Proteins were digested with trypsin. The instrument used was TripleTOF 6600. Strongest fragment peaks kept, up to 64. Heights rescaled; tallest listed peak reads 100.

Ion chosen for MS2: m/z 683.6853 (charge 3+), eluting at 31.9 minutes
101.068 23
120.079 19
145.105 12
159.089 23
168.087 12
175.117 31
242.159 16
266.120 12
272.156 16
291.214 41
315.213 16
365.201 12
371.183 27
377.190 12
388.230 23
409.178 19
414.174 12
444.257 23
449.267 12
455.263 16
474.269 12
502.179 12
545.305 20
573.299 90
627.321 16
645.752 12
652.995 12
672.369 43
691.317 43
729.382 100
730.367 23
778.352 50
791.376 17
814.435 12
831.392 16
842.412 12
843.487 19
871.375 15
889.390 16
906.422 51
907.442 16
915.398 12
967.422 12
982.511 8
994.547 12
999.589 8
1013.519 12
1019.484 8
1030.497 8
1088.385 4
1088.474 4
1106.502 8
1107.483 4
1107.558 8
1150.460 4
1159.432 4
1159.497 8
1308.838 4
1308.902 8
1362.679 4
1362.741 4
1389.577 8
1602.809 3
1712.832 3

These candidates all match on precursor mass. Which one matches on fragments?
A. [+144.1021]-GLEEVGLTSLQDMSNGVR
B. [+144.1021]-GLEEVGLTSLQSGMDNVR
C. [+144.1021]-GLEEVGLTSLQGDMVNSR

B, sequence [+144.1021]-GLEEVGLTSLQSGMDNVR. b and y ions with a match: 9 for A, 11 for B and 9 for C.

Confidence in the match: 0.99
Marked peaks:
y1 175.117
y3 388.230
y6 691.317
y7 778.352
y8 906.422
y9 1019.484
b2 315.213
b3 444.257
b4 573.299
b5 672.369
b6 729.382
y8-17 889.390
y14-17(2+) 730.367
a4 545.305